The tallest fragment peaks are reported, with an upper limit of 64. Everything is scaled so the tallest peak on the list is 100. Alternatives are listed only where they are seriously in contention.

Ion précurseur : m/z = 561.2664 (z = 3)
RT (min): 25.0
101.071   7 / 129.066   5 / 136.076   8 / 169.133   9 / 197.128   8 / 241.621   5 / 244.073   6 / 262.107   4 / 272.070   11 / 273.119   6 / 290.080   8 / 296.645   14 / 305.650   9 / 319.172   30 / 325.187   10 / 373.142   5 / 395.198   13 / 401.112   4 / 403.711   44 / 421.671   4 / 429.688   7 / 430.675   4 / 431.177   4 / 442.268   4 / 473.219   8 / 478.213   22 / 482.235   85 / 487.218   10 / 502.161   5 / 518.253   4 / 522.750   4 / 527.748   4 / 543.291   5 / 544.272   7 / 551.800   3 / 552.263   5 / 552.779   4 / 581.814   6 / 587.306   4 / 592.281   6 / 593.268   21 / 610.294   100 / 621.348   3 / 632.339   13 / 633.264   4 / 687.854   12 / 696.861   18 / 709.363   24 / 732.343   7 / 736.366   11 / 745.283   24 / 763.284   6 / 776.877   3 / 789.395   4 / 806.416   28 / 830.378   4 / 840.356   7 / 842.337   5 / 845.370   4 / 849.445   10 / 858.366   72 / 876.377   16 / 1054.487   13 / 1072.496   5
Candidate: EC(+57.02)ETKDLPVQYGSR (prob. 99%)
Chemical formula: C70H112N20O26S; Error: -0.2 ppm; Backbone bonds with an ion: 9 of 13; Neutral mass: 1680.777 Da
Peaks accounted for: y5 at 610.294, y4 at 482.235, b7-H2O at 858.366, y7^2 at 403.711, y3 at 319.172, y7 at 806.416, y6 at 709.363, b6-H2O at 745.283, b8-H2O^2 at 478.213, y5-NH3 at 593.268, y12^2 at 696.861, b7 at 876.377, y5-H2O^2 at 296.645, y11^2 at 632.339, b9-H2O at 1054.487, y7-NH3^2 at 395.198, y12-H2O^2 at 687.854, b2-H2O at 272.070, b8^2 at 487.218, internal PVQ at 325.187, internal PV-CO at 169.133, y5^2 at 305.650, b2 at 290.080, imm(Y) at 136.076, internal PV at 197.128, b7-H2O^2 at 429.688, imm(Q) at 101.071, y5-H2O at 592.281, y10^2 at 581.814, b9 at 1072.496, b4-H2O at 502.161, y4^2 at 241.621, b6-H2O^2 at 373.142, y7-NH3 at 789.395, b9-H2O^2 at 527.748, y13^3 at 518.253, b3-H2O at 401.112, y13^2 at 776.877

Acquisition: The sample: run type: standard. Acquired with HCD fragmentation. These are synthetic peptides, not a digest.